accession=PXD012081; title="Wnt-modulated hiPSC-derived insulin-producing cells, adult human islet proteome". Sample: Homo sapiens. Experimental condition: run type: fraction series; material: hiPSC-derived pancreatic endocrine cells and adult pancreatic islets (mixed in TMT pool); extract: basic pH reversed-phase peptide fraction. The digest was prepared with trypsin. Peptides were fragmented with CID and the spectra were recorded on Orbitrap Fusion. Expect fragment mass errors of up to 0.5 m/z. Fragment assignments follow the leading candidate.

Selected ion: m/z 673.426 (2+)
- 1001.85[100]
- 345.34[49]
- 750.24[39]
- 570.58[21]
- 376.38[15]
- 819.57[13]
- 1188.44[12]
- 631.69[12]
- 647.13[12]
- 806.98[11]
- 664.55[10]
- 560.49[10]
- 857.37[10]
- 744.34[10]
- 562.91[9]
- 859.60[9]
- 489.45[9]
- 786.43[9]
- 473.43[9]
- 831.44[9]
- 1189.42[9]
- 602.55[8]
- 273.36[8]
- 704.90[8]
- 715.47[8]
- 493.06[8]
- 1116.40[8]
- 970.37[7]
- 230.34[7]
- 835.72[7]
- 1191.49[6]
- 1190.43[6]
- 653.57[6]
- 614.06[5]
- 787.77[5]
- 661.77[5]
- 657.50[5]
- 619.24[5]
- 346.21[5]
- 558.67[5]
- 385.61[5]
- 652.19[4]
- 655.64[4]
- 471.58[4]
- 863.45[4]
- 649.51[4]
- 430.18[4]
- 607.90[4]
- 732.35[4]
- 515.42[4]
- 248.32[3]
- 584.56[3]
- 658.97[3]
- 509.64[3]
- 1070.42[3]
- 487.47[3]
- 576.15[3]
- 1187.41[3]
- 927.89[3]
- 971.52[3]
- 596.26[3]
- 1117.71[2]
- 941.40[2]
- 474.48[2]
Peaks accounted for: y1 +K(tmt) 376.38; y2 +L 489.45; y3 +L 602.55; y5 +EQ 859.60; b3 +(tmt)-TVG 487.47; b5 +EQ 744.34; y3-H2O 584.56; p-H2O(2+) 664.55
Best candidate: (tmt)-TVGEQLLK(tmt)
P(correct): 0.85
Other candidates: (tmt)-EQTRLLK(tmt) (0.05)
Different peptides fit this precursor.
Mods: a TMT 6/10/11-plex tag on the N-terminus and a TMT 6/10/11-plex tag on K8 | Theoretical neutral mass: 1344.8382 Da | Share of listed intensity explained: 12% | Cleavages seen: 4 of 7 | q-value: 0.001 | Organism: Homo sapiens | Order taken from the database: T1-G3, E4-Q5